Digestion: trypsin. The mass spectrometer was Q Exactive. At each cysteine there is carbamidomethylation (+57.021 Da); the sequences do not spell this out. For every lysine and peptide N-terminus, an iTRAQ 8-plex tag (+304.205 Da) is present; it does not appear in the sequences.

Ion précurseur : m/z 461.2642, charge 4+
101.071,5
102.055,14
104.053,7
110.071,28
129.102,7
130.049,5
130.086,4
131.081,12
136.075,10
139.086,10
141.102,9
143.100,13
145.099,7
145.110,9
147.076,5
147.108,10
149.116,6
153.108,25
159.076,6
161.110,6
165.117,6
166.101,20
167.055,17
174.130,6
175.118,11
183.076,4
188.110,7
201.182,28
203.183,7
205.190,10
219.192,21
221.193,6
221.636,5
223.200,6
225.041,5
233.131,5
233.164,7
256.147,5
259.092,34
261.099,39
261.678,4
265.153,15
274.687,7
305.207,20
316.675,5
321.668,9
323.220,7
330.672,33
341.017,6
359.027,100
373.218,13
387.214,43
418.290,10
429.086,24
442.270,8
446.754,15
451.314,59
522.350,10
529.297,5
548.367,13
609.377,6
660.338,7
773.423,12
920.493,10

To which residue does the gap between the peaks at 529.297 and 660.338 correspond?
Observed difference: 131.041. Matching residue: methionine (M). Residue mass: 131.040.

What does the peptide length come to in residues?
Residue count: 11.

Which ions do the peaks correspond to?
y1+ +K: 451.31
y2+ +A: 522.35
y2++: 261.68
y3+ +S: 609.38
b1+ +H: 442.27
b1++: 221.64
b2+ +S: 529.30
b2++: 265.15
b3+ +M: 660.34
b3++: 330.67
b4+ +L: 773.42
b4++: 387.21
b5+ +F: 920.49
b2-H2O++: 256.15
b3-H2O++: 321.67
E immonium: 102.06
M immonium: 104.05
H immonium: 110.07
intact tag: 305.21

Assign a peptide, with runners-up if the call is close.
- HSMLFIEASAK [99%]